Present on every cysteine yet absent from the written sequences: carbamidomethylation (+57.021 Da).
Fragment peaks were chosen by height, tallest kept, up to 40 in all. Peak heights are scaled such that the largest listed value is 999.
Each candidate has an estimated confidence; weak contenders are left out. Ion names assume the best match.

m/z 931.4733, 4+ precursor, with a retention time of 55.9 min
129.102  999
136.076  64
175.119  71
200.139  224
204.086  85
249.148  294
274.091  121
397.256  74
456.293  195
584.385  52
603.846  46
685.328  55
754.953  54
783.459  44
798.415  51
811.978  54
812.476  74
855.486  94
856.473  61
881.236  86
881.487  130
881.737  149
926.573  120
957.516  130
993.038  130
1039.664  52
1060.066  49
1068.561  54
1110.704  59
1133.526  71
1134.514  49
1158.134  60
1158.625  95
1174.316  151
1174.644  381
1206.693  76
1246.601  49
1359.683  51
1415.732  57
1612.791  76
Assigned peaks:
175.119  y1+ +R
456.293  y4+ +PAL
584.385  y5+ +K
926.573  y9+
1039.664  y10+ +I
1110.704  y11+ +A
754.953  y15++
783.459  y16++ +G
811.978  y17++ +G
855.486  y18++ +S
957.516  y20++ +GM[Oxidation]
993.038  y21++ +A
685.328  b7+
798.415  b8+ +L
1133.526  b11+ +GYD
1246.601  b12+ +L
1359.683  b13+ +L
136.076  immonium Y
812.476  y17++ 13C
Best hit: GRDGAIDLGYDLLM[Oxidation]TMAGM[Oxidation]SGGPMGLAISAALKPALR
Match probability: 55%
Could also be: GRDGAIDLGYDLLMTM[Oxidation]AGM[Oxidation]SGGPMGLAISAALKPALR (35%)
Protein match: Apolipoprotein F (APOF, Q13790)
Taxon: Homo sapiens
Neutral mass: 3721.864 Da

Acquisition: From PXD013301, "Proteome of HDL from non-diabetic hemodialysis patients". The sample under study is from Homo sapiens. The study characterises the protein composition of HDL particles isolated from plasma of non-diabetic hemodialysis patients and compares it with HDL from healthy potential kidney donors. Label-free quantification identifies HDL proteins that are more or less abundant in hemodialysis patients. Conditions of this sample: material: HDL from plasma; clinical group: hemodialysis, non-diabetic. The protein sample was treated with trypsin for digestion. Source instrument: Q Exactive.